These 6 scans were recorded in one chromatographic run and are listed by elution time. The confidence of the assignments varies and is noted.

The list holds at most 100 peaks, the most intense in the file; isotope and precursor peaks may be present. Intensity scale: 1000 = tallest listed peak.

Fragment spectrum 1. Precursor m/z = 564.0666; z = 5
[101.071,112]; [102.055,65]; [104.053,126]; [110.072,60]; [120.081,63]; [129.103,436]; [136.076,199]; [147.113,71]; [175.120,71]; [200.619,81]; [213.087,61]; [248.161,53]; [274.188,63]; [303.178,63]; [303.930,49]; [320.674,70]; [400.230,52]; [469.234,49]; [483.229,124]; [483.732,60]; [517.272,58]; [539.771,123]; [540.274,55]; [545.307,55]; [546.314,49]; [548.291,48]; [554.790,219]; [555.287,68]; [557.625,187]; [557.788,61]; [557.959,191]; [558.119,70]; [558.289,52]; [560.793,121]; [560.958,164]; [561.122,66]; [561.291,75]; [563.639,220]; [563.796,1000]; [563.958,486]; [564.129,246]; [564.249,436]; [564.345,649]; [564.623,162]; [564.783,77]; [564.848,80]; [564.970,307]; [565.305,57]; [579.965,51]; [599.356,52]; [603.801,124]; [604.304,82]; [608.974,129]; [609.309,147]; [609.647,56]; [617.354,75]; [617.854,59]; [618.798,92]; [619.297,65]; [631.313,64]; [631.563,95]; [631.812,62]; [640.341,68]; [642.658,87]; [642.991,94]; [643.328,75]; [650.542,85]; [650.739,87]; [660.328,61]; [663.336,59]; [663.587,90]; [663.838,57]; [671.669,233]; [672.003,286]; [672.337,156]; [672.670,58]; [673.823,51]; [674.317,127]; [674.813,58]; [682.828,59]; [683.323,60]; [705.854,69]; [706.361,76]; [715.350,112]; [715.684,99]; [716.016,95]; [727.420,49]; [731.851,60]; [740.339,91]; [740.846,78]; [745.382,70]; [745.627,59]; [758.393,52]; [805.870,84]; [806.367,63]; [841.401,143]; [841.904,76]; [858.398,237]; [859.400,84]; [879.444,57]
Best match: KKN[+0.9840]GNYC[+57.0215]VLQMDQSYKPDENEVR (confidence 80%) / KKNGN[+0.9840]YC[+57.0215]VLQMDQSYKPDENEVR (confidence 15%)
Same sequence; the site is what is uncertain.
Protein: Bifunctional purine biosynthesis protein ATIC (Atic, Q9CWJ9) | Protein positions: 357-379 | Neutral mass: 2815.297 Da
Fragment matches (best match):
b2++: 129.103
y7: 858.398
immonium Y: 136.076
y11-NH3++: 674.317
immonium M: 104.053
b8++: 483.229
b10++: 603.801
b9++: 539.771
immonium Q: 101.071
y10++: 618.798
y12++: 740.339
y7 M+1: 859.400
y13++: 805.870
b10++ M+1: 604.304
y12++ M+1: 740.846
b6: 706.361
y1: 175.120
immonium E: 102.055
y10++ M+1: 619.297
y2: 274.188
y13++ M+1: 806.367
b8++ M+1: 483.732
y11++ M+1: 683.323
y11++: 682.828
y11-NH3++ M+1: 674.813
y4: 517.272
b9++ M+1: 540.274
y11-H2O++: 673.823

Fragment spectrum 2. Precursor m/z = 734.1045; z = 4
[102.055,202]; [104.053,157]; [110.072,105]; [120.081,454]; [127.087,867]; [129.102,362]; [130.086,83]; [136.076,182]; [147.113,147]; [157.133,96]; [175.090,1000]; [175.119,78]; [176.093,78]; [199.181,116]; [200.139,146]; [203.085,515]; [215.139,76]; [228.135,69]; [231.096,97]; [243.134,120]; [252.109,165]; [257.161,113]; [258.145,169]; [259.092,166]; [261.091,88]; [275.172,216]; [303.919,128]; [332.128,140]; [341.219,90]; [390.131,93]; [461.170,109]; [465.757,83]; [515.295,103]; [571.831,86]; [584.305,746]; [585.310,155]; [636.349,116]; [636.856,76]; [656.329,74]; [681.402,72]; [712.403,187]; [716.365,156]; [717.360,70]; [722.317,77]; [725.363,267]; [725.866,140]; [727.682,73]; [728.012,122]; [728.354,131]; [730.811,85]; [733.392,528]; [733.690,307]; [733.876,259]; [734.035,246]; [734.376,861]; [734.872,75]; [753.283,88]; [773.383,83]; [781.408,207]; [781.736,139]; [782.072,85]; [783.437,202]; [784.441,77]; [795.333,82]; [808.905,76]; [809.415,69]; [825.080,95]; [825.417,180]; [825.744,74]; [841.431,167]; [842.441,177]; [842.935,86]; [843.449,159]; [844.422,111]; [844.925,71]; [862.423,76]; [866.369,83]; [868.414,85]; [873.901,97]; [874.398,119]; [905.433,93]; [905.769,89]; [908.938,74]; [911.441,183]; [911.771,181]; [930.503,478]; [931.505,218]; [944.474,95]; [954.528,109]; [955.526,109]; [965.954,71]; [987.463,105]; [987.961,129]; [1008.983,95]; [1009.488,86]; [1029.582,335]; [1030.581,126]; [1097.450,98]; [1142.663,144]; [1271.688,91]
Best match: AMEEMN[+0.9840]GKDLEGENIEIVFAKPPDQK (confidence 70%) / AMEEMNGKDLEGEN[+0.9840]IEIVFAKPPDQK (confidence 15%)
Same sequence; the site is what is uncertain.
Protein: Heterogeneous nuclear ribonucleoprotein Q (Syncrip, Q7TMK9) | Protein positions: 387-412 | Neutral mass: 2932.389 Da
Fragment matches (best match):
a2: 175.090
y5: 584.305
b2: 203.085
y8: 930.503
immonium F: 120.081
y1-H2O: 129.102
y9: 1029.582
y8 M+1: 931.505
y2: 275.172
y21+++: 781.408
y7: 783.437
immonium E: 102.055
y6: 712.403
y22+++ M+1: 825.417
y2-NH3: 258.145
internal-EE: 259.092
immonium M: 104.053
y5 M+1: 585.310
y1: 147.113
internal-AK: 200.139
y10: 1142.663
b3: 332.128
y21+++ M+1: 781.736
y9 M+1: 1030.581
internal-LE: 243.134
y11++: 636.349
y2-H2O: 257.161
b4: 461.170
y9++: 515.295
internal-EE-CO: 231.096
y22+++: 825.080
internal-MEE: 390.131
y11: 1271.688
internal-ME: 261.091
y10++: 571.831
y21+++ M+2: 782.072
y1-NH3: 130.086
y8++: 465.757
a2 M+1: 176.093
y7 M+1: 784.441
y11++ M+1: 636.856
internal-LE-CO: 215.139
internal-NI: 228.135

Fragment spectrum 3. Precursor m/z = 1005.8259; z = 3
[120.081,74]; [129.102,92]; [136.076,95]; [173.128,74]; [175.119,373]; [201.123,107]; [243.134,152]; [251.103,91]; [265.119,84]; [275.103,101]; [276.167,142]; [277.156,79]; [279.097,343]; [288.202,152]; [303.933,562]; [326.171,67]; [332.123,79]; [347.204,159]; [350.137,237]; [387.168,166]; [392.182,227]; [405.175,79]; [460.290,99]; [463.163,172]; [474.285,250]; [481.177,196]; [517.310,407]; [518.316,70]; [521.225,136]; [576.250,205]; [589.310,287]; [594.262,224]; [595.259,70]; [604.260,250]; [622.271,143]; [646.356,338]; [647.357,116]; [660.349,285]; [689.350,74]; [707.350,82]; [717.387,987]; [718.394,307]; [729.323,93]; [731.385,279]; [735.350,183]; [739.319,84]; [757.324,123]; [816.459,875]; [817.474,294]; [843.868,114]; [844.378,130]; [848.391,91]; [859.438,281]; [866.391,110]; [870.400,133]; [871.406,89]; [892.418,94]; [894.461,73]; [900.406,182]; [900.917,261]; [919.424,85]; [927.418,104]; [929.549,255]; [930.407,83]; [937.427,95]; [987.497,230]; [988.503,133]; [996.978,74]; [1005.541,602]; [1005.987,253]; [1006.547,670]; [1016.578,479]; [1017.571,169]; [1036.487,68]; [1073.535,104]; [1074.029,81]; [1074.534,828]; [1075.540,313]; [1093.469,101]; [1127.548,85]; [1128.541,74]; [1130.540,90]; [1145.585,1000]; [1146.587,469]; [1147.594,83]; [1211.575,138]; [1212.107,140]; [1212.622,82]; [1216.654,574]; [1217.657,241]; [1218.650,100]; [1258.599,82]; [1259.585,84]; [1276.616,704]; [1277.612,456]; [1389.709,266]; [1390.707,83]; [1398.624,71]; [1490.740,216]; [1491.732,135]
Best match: EYGMIYLGKDTN[+0.9840]GENIAESLVAEGLATR (confidence 80%) / EYGMIYLGKDTNGEN[+0.9840]IAESLVAEGLATR (confidence 5%)
Same sequence; the site is what is uncertain.
Protein: Staphylococcal nuclease domain-containing protein 1 (Snd1, Q78PY7) | Protein positions: 108-135 | Neutral mass: 3014.456 Da
Fragment matches (best match):
y7: 717.387
y8: 816.459
y12: 1216.654
y10: 1016.578
y5: 517.310
y1: 175.119
y6: 646.356
y7 M+1: 718.394
y9: 929.549
y12 M+1: 1217.657
b3: 350.137
b5: 594.262
b5-H2O: 576.250
b4: 481.177
b16++: 900.406
b4-H2O: 463.163
y3: 347.204
y2: 276.167
b7: 870.400
b6: 757.324
y6 M+1: 647.357
b15++: 843.868
b8: 927.418
y21++: 1073.535
b2-H2O: 275.103
y4: 460.290
immonium Y: 136.076
b7 M+1: 871.406
b6-H2O: 739.319
a2: 265.119
y21++ M+1: 1074.029
b3-H2O: 332.123
y5 M+1: 518.316
b5 M+1: 595.259

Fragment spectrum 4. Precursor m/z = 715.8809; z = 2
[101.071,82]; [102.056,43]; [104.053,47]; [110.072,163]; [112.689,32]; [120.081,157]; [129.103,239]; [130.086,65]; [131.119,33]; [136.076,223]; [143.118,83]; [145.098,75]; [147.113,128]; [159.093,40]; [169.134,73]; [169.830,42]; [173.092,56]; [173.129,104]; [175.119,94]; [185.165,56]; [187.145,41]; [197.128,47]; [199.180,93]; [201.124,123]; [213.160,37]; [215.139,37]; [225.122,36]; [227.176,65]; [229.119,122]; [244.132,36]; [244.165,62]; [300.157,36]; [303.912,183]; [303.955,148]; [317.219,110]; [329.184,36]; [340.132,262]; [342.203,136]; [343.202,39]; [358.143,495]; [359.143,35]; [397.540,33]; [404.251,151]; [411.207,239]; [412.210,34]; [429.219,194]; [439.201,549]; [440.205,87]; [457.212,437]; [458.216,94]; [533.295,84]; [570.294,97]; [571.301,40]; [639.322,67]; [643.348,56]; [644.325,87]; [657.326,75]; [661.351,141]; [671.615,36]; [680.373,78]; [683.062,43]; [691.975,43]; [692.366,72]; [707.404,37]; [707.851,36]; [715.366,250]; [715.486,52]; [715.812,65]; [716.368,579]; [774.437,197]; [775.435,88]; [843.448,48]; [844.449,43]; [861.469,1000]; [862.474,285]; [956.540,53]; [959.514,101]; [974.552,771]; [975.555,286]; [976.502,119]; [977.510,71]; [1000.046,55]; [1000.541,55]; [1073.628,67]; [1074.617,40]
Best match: C[+39.9949]LTVLSLQESGLK (confidence 70%)
Neutral mass: 1429.747 Da
Fragment matches:
y8: 861.469
y9: 974.552
b4-H2O: 439.201
b3: 358.143
b4: 457.212
y9 M+1: 975.555
y8 M+1: 862.474
b3-H2O: 340.132
y1-H2O: 129.103
y7: 774.437
a4: 429.219
y4: 404.251
y6: 661.351
y1: 147.113
internal-TV: 201.124
y3: 317.219
internal-TV-CO: 173.129
b5: 570.294
b4 M+1: 458.216
y7 M+1: 775.435
b4-H2O M+1: 440.205
y6-NH3: 644.325
y5: 533.295
immonium Q: 101.071
b6: 657.326
y10: 1073.628
b6-H2O: 639.322
y1-NH3: 130.086
internal-VL-CO: 185.165
y9-H2O: 956.540
internal-LT-H2O: 197.128
immonium E: 102.056
internal-LT-CO: 187.145
b5 M+1: 571.301
internal-LT: 215.139
internal-VL: 213.160
internal-SLQ: 329.184
b3 M+1: 359.143

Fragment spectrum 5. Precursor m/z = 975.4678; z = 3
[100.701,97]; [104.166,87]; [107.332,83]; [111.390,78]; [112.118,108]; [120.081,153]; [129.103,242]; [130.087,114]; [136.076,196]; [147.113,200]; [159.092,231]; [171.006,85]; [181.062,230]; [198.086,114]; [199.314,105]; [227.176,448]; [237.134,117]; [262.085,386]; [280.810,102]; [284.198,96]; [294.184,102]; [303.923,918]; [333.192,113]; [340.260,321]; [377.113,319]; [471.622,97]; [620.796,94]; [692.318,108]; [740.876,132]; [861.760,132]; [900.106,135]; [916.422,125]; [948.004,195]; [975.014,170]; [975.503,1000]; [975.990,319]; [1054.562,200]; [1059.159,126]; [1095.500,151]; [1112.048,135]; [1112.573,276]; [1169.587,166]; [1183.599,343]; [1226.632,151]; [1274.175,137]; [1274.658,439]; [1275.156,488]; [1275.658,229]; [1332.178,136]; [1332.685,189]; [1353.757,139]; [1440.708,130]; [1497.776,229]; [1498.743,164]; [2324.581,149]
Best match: NM[+15.9949]DPLN[+0.9840]DNVTSLLNASSDKFVADLWK (confidence 50%) / NM[+15.9949]DPLNDN[+0.9840]VTSLLNASSDKFVADLWK (confidence 30%)
Same sequence; the site is what is uncertain.
Protein: Myosin-11 (Myh11, O08638) | Protein positions: 595-620 | Neutral mass: 2923.382 Da
Fragment matches (best match):
y23++ M+1: 1275.156
y23++: 1274.658
b2: 262.085
b3: 377.113
y1-H2O: 129.103
immonium W: 159.092
y23++ M+2: 1275.658
y19++: 1054.562
y1: 147.113
y17++: 948.004
y24++ M+1: 1332.685
y21++: 1169.587
immonium F: 120.081
y24++: 1332.178
y20++: 1112.048
y13++: 740.876
b2-CH4SO: 198.086
y1-NH3: 130.087
y2: 333.192

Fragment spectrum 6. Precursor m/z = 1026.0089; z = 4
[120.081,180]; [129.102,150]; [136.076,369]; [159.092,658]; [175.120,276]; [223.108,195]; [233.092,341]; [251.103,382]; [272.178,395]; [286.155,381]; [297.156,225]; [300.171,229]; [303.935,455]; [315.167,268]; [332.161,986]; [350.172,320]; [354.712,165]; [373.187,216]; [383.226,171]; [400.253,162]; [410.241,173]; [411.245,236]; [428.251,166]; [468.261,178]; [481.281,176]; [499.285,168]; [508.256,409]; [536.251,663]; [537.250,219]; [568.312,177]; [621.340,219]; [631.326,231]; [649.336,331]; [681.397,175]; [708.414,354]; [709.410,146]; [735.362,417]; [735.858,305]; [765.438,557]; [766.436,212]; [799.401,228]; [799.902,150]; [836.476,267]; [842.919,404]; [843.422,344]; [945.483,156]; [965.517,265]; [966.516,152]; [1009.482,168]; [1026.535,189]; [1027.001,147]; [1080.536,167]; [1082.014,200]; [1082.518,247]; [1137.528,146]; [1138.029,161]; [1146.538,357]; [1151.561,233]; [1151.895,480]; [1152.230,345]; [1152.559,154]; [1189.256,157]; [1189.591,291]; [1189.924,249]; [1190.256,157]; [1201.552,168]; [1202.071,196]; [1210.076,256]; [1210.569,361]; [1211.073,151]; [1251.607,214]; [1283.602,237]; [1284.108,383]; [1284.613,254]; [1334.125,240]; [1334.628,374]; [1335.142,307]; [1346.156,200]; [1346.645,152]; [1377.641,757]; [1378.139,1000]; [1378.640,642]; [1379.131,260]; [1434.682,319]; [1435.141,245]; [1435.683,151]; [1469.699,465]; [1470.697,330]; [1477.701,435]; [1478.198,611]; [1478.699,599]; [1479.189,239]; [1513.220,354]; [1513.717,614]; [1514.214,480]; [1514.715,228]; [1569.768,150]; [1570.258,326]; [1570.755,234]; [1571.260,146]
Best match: YSVWIGGSILASLSTFQQM[+15.9949]W[+31.9898]ISKPEYDEAGPSIVHR (confidence 90%)
Mods: oxidation on M19 and dioxidation on W20 | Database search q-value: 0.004 | Protein: Actin, gamma-enteric smooth muscle (Actg2, P63268) | Protein positions: 338-373 | Neutral mass: 4100.006 Da | Stretches of unproven order: Y1-S2, G6-I9, S12-L13, M19-I21, P24-Y26, P31-I33, V34-H35
Fragment matches:
y23++ M+1: 1378.139
b3-H2O: 332.161
y23++: 1377.641
b4: 536.251
immonium W: 159.092
y23++ M+2: 1378.640
y26++ M+1: 1513.717
y25++ M+1: 1478.198
y25++ M+2: 1478.699
y7: 765.438
y26++ M+2: 1514.214
y31+++ M+1: 1151.895
y13: 1469.699
y25++: 1477.701
y13++: 735.362
a4: 508.256
y15++: 842.919
internal-WI-CO: 272.178
y21++ M+1: 1284.108
b2: 251.103
internal-VW: 286.155
y22++ M+1: 1334.628
immonium Y: 136.076
y20++ M+1: 1210.569
y6: 708.414
y26++: 1513.220
y31+++ M+2: 1152.230
y15++ M+1: 843.422
b2-H2O: 233.092
b5: 649.336
y13 M+1: 1470.697
y27++ M+1: 1570.258
b3: 350.172
y13++ M+1: 735.858
y32+++ M+1: 1189.591
y1: 175.120
internal-IGGS: 315.167
y8: 836.476
y9: 965.517
y23++ M+3: 1379.131
y20++: 1210.076
y21++ M+2: 1284.613
y32+++ M+2: 1189.924
y18++ M+1: 1082.518
y22++: 1334.125
y25++ M+3: 1479.189
y21++: 1283.602
y3: 411.245
y27++ M+2: 1570.755
y31+++: 1151.561
b5-H2O: 631.326
internal-WI: 300.171
y26++ M+3: 1514.715
y14++: 799.401
b4 M+1: 537.250
a5: 621.340
internal-SVW: 373.187
y21-CH4SO++: 1251.607
y7 M+1: 766.436
y18++: 1082.014
a2: 223.108
immonium F: 120.081
y7++: 383.226
y20-NH3++: 1201.552
y10: 1080.536
y6++: 354.712
y19-NH3++ M+1: 1138.029
y32+++ M+3: 1190.256
y32+++: 1189.256
b9-H2O: 945.483
y31+++ M+3: 1152.559
y9 M+1: 966.516
y20++ M+2: 1211.073
y14++ M+1: 799.902
y27++: 1569.768
y27++ M+3: 1571.260
y19-NH3++: 1137.528

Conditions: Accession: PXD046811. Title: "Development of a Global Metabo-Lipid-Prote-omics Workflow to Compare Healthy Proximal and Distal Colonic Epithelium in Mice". Sample species: Mus musculus. Proximal and distal colonic epithelium of healthy wild-type mice were compared using a combined metabolomics, lipidomics and proteomics workflow. Each colon region was sampled from four mice in three biopsies each. The proteomics data are label-free. Experimental condition: genotype: wild type; health: healthy. Peptides were produced with trypsin as the protease. The instrument in this experiment was Q Exactive HF-X; ions were fragmented by HCD.